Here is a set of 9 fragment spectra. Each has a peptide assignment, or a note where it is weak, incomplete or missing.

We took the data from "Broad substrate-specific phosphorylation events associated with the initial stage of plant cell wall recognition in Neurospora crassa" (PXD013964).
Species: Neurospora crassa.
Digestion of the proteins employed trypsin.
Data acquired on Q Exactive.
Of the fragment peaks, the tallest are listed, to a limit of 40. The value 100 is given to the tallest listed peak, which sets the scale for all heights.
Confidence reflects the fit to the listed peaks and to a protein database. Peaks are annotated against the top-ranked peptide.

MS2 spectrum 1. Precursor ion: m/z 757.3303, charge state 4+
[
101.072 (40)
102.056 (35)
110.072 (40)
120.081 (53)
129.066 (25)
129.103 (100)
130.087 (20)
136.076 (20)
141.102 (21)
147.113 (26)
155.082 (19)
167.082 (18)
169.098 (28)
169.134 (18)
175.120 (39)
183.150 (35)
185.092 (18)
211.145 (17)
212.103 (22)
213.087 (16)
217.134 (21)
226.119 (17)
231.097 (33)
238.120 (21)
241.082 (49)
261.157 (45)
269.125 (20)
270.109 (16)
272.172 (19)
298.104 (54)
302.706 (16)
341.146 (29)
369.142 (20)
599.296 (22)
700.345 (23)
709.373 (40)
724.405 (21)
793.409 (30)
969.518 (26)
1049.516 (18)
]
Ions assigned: none made
Best hit: none found
Observed mass: 3025.292 Da

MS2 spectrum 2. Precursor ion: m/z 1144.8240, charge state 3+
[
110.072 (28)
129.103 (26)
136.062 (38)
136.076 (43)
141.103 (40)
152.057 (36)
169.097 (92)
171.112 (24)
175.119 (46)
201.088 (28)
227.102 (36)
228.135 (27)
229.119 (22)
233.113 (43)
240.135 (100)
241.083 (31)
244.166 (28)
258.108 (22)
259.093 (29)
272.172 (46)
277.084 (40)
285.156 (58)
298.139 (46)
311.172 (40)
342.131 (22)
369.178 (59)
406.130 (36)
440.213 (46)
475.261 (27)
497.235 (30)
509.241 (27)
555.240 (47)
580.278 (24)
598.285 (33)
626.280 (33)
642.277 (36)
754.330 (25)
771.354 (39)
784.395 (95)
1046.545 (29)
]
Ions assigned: none made
Best hit: unassigned
Observed mass: 3431.450 Da

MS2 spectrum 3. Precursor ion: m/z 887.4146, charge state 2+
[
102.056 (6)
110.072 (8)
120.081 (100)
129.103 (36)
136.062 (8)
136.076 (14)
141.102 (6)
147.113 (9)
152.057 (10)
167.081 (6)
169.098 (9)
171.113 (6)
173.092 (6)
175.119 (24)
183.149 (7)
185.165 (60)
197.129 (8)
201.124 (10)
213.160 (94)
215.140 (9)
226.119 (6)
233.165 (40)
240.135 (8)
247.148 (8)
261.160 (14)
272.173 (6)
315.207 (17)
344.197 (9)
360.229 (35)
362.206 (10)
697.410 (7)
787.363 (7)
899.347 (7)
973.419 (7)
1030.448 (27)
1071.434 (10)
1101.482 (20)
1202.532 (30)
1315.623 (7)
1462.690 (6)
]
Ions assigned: none made
Best hit: not identified
Observed mass: 1772.815 Da

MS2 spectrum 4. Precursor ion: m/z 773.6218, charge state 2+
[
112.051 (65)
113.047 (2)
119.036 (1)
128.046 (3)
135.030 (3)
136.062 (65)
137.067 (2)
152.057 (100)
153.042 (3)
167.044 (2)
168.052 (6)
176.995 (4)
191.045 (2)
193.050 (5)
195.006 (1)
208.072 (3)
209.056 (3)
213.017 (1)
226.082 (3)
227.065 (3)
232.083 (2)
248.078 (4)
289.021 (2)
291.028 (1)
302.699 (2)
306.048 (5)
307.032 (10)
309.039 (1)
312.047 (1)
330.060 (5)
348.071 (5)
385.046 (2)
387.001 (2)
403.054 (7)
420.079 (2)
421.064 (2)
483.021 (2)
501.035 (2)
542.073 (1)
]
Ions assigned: none made
Best hit: unknown
Observed mass: 1545.229 Da

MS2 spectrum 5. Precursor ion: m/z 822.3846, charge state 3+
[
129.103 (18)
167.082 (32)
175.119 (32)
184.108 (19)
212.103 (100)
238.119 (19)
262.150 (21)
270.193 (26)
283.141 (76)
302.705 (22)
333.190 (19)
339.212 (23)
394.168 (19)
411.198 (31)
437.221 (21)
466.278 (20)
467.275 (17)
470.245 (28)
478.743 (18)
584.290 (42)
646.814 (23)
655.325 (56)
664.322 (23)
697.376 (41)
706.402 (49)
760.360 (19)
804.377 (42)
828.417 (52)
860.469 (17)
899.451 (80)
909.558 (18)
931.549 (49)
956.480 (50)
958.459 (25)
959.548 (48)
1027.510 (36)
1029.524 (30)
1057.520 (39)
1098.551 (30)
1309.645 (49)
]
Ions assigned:
  175.119 y1 +R
  1027.510 b9
  1098.551 b10 +A
Best hit: LM(ox)RAHTATEAGGGRT(ph)LHRPT(ph)R (very low, 25%); or LM(ox)RAHT(ph)ATEAGGGRTLHRPT(ph)R (very low, 10%); or LM(ox)RAHTAT(ph)EAGGGRTLHRPT(ph)R (very low, 5%); or LM(ox)RAHT(ph)ATEAGGGRT(ph)LHRPTR (very low, 5%)
Observed mass: 2464.132 Da

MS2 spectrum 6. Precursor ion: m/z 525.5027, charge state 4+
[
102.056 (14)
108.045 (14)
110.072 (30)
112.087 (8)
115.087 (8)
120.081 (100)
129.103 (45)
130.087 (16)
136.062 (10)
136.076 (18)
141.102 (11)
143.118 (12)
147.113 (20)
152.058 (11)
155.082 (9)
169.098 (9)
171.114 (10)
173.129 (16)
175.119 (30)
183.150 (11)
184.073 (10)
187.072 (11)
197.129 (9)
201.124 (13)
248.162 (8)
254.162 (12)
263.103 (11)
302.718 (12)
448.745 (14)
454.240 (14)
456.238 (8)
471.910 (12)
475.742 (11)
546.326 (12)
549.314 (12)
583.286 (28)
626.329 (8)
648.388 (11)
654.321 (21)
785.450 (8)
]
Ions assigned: none made
Best hit: no peptide assigned
Observed mass: 2097.982 Da

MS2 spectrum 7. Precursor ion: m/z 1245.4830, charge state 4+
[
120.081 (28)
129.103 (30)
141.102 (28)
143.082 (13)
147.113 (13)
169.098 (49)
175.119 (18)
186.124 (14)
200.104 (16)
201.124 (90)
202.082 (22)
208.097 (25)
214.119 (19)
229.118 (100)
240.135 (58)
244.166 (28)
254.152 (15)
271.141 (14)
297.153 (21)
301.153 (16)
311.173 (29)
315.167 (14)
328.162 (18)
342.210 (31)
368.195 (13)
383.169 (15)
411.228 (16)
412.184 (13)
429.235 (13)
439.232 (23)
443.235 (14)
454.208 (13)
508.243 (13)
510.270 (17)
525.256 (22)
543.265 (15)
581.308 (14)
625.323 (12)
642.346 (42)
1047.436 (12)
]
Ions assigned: none made
Best hit: unassigned
Observed mass: 4977.903 Da

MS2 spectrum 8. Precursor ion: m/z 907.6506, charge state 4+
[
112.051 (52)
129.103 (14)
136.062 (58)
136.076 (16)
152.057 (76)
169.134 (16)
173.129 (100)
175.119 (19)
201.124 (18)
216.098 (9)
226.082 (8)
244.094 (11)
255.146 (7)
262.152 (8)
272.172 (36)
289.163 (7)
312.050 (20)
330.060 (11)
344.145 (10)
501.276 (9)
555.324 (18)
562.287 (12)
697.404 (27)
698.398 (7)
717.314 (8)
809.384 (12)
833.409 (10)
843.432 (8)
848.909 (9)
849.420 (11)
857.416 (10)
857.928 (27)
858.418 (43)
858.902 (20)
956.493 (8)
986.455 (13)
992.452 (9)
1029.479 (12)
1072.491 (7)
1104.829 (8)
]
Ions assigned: none made
Best hit: no peptide assigned
Observed mass: 3626.573 Da

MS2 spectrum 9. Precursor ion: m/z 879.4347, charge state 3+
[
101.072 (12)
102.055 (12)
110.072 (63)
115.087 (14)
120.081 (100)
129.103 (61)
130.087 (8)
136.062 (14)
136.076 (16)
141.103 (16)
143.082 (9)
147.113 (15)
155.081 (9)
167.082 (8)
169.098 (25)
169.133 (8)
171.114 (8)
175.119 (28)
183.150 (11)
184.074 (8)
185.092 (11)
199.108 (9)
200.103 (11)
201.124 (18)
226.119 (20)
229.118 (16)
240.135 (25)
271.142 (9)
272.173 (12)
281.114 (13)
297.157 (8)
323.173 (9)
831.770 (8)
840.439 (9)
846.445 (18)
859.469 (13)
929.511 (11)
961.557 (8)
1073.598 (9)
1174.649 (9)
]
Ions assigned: none made
Best hit: no peptide assigned
Observed mass: 2635.282 Da